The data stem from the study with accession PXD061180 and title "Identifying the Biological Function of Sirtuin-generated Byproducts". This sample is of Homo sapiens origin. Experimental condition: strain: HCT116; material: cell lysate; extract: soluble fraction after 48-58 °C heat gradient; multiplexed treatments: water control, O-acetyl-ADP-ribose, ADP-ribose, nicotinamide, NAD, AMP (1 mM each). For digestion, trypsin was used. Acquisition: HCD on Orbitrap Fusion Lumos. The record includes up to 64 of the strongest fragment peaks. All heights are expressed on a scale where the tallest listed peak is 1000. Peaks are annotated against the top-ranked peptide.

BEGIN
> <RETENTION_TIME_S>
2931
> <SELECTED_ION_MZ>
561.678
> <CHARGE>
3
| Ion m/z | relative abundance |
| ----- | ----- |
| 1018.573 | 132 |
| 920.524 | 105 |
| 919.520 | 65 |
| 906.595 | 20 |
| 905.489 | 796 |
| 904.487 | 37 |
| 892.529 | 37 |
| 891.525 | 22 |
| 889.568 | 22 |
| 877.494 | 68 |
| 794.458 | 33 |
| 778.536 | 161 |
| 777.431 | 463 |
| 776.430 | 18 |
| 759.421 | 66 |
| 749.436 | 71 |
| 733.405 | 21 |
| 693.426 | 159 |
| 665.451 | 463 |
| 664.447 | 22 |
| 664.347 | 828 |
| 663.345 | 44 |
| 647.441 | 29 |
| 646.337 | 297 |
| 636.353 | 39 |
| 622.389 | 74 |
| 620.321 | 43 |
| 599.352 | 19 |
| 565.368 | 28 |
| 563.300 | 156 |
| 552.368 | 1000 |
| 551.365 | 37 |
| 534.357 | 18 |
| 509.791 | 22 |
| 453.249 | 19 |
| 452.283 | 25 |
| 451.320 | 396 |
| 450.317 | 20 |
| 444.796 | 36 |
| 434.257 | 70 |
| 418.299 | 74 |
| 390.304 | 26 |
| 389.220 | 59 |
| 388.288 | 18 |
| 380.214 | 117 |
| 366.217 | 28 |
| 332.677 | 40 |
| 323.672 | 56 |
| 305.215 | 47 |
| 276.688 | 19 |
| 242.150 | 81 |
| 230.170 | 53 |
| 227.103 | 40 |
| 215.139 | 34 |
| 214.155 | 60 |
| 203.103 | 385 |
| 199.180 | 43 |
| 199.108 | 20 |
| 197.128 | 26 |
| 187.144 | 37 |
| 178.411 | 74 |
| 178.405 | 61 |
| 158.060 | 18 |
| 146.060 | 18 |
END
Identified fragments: 187.144 int. TI-CO, 197.128 int. TI-H2O, 214.155 int. IQ-CO, 215.139 int. TI, 242.150 int. IQ, 276.688 y2^2, 305.215 intact tag, 434.257 b1, 444.796 y5-H2O^2, 451.320 y1, 534.357 y2-H2O, 552.368 y2, 563.300 b2, 636.353 a3, 646.337 b3-H2O, 647.441 y3-H2O, 664.347 b3, 665.451 y3, 749.436 a4, 759.421 b4-H2O, 777.431 b4, 778.536 y4, 877.494 a5, 889.568 y5-NH3, 905.489 b5, 906.595 y5, 1018.573 b6
Match: [+304.2071]-EETIQIITK[+304.2071] (confidence 0.99)
PTMs: a TMTpro tag on the N-terminus and a TMTpro tag on K9 | Calculated mass: 1682.0111 Da | Share of listed intensity explained: 73% | Cleavages seen: 8 of 8 | Protein match: Ubiquitin carboxyl-terminal hydrolase 25 (USP25, Q9UHP3) | Measured neutral mass: 1682.012 Da